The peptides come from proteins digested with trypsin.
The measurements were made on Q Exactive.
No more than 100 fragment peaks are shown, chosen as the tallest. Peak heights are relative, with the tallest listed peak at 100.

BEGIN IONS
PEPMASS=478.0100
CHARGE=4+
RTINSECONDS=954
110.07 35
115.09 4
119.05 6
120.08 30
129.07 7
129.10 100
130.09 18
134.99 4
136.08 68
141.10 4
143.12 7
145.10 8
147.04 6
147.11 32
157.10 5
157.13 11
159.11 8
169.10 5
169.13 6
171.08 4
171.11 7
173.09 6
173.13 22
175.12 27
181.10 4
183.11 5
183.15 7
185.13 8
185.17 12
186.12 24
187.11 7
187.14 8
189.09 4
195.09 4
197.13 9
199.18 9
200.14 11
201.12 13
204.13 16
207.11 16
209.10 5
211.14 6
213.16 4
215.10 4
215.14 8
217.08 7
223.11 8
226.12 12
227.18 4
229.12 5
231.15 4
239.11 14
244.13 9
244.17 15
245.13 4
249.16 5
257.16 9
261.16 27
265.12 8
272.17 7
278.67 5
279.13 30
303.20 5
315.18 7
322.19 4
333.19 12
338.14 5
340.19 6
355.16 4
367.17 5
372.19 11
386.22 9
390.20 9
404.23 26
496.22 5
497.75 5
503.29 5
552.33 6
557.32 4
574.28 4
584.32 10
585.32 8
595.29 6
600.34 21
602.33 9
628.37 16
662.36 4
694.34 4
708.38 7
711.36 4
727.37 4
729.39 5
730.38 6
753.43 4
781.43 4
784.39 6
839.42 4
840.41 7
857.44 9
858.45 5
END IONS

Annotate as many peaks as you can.
m/z 129.10: y1-H2O
m/z 110.07: H immonium
m/z 147.11: y1
m/z 120.08: b3-H2O^2
m/z 261.16: y2
m/z 404.23: b4
m/z 600.34: y5
m/z 130.09: y1-NH3
m/z 333.19: internal GKF
m/z 372.19: y3-H2O
m/z 584.32: b6-H2O
m/z 602.33: b6
m/z 857.44: y7
m/z 257.16: b3
m/z 244.13: y2-NH3
m/z 386.22: b4-H2O
m/z 390.20: y3
m/z 840.41: y7-NH3
m/z 129.07: b2
m/z 340.19: internal EPL
m/z 503.29: y4
m/z 496.22: internal THQE
m/z 497.75: y8^2
m/z 711.36: y6-H2O
m/z 355.16: internal QEP

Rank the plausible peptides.
AGKFPTLVTHQEPLENK (high, 99%)

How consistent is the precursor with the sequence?
Compared with the calculated m/z (478.0099), the error amounts to +0.2 ppm.

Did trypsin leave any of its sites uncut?
Missed sites: 1, after K3.